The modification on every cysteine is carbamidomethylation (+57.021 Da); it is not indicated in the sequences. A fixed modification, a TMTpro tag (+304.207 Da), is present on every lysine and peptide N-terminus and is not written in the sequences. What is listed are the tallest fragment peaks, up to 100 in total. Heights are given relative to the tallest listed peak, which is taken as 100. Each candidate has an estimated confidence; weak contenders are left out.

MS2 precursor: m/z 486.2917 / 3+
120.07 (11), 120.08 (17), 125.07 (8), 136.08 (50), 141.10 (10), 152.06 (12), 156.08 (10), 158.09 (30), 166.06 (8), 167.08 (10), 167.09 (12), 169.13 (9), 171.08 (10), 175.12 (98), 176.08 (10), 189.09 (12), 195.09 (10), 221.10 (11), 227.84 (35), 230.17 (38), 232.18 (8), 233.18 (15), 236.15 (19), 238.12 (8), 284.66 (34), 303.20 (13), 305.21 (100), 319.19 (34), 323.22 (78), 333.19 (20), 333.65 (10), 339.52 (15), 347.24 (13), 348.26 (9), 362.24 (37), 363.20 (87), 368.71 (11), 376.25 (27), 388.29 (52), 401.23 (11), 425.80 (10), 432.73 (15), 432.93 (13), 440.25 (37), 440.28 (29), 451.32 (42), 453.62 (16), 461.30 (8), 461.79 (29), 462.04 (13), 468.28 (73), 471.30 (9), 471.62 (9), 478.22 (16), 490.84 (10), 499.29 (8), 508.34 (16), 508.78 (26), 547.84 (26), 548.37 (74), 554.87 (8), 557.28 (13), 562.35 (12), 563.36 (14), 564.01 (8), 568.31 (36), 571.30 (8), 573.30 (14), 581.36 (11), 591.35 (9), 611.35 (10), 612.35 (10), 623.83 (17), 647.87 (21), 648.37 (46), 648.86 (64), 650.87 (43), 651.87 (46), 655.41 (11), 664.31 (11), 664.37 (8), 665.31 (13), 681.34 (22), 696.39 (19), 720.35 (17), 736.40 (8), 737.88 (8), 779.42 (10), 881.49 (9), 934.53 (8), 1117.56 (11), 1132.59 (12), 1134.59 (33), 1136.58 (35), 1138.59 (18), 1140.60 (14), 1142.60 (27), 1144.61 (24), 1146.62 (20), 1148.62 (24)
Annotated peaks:
y1 175.12
y3 363.20
y4 478.22
y6 720.35
b2^2 425.80
b4^2 547.84
b5^2 591.35
y1-17 158.09
tag ion 305.21
Interpretation: KLEDSTR (90%)
Mods: only the fixed ones
Theoretical neutral mass: 1455.8542 Da
Error: -0.7 ppm
Explained intensity: 17%
Protein: Desmoplakin (DSP, P15924)
Location: 1916-1922
Organism: Homo sapiens
Observed mass: 1455.853 Da
Stretches of unproven order: none

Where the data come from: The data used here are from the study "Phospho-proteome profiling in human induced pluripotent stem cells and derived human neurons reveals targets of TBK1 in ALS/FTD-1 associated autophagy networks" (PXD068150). Origin (species): Homo sapiens. Peptides were produced with trypsin as the protease. Fragmentation mode: HCD.